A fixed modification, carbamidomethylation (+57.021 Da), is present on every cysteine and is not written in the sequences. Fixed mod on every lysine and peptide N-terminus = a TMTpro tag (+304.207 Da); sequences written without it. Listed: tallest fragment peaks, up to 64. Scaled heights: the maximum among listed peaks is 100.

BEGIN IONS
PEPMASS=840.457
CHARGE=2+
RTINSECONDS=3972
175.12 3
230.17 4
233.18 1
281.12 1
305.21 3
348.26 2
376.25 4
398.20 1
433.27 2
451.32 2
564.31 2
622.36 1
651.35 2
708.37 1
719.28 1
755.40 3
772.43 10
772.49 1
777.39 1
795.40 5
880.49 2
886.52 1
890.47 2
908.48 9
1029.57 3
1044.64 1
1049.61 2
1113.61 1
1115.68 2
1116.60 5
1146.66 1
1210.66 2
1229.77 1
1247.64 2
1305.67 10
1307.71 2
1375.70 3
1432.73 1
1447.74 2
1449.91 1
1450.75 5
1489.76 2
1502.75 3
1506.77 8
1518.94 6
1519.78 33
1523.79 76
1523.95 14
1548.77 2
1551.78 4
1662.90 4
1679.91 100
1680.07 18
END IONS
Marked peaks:
  175.12 y1+ +R
  772.43 y8+
  1029.57 y11+ +GSL
  1116.60 y12+ +S
  1247.64 y13+ +M
  376.25 b1+ +A
  433.27 b2+ +G
  564.31 b3+ +M
  651.35 b4+ +S
  708.37 b5+ +G
  795.40 b6+ +S
  908.48 b7+ +L
  1305.67 b12+
  755.40 y8-NH3+
  777.39 b6-H2O+
  890.47 b7-H2O+
  348.26 a1+
  880.49 a7+
  1679.91 prec+
  305.21 tag ion
Peptide matches: {"AGMSGSLPGGSVISR": "99%"}
Calculated mass: 1678.8997 Da | Explained intensity: 45% | Backbone bonds with an ion: 9 of 14 | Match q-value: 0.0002 | Measured neutral mass: 1678.899 Da | Order not shown by the fragments: P8-V12, I13-S14

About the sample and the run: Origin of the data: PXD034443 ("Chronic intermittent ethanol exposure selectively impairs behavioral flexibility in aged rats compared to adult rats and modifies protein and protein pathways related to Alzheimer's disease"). The sample originates from Rattus norvegicus. Sample details: material: hippocampus; time: young adult (8 weeks old at start); tmt mix: ethanol gavage and water gavage rats; fraction: 6. Cleaved with trypsin. Data acquired on Q Exactive HF.